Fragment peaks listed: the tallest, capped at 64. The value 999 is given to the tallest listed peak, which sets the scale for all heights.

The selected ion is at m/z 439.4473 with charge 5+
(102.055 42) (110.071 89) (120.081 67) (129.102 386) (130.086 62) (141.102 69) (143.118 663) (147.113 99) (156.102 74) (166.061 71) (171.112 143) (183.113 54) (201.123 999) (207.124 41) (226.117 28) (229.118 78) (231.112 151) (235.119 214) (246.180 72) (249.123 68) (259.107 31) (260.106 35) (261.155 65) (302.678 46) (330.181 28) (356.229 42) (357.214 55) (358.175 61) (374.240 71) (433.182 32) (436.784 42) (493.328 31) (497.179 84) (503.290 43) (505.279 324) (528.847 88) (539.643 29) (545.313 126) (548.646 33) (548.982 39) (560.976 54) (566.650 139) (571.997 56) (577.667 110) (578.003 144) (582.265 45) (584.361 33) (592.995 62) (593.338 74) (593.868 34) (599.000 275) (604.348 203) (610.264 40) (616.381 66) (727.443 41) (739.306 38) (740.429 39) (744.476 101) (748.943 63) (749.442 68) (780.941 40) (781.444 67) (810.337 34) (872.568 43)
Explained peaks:
| m/z | ion |
|---|---|
| 147.113 | y1 |
| 261.155 | y2 |
| 503.290 | y4 |
| 616.381 | y5 |
| 744.476 | y6 |
| 872.568 | y7 |
| 436.784 | y7++ |
| 493.328 | y8++ |
| 528.847 | y9++ |
| 780.941 | y13++ |
| 566.650 | y14+++ |
| 599.000 | y15+++ |
| 171.112 | b2 |
| 129.102 | y1-H2O |
| 130.086 | y1-NH3 |
| 727.443 | y6-NH3 |
| 584.361 | y10-H2O++ |
| 748.943 | y13-CH4SO++ |
| 143.118 | a2 |
| 356.229 | int(KLN) |
| 497.179 | int(PHM(+15.99)D) |
| 610.264 | int(PHM(+15.99)DI) |
| 739.306 | int(PHM(+15.99)DIE) |
| 102.055 | imm(E) |
| 110.071 | imm(H) |
| 749.442 | y13-CH4SO++ isotope |
| 781.444 | y13++ isotope |
Ranking:
1. AVDIPHM(+15.99)DIEALKKLNKNK: high
Molecular formula: C96H165N27O29S | Calculated monoisotopic mass: 2192.1987 Da | Mass error: +0.6 ppm | Matched intensity: 44% | Protein match: Large ribosomal subunit protein uL1 (RPL10A, P62906) | Taxon: Homo sapiens

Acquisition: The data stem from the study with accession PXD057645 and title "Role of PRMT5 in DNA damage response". The sample derives from Homo sapiens. The sample: treatment: untreated. The proteins had been digested by trypsin. Spectra from Orbitrap Exploris 240, fragmentation method HCD.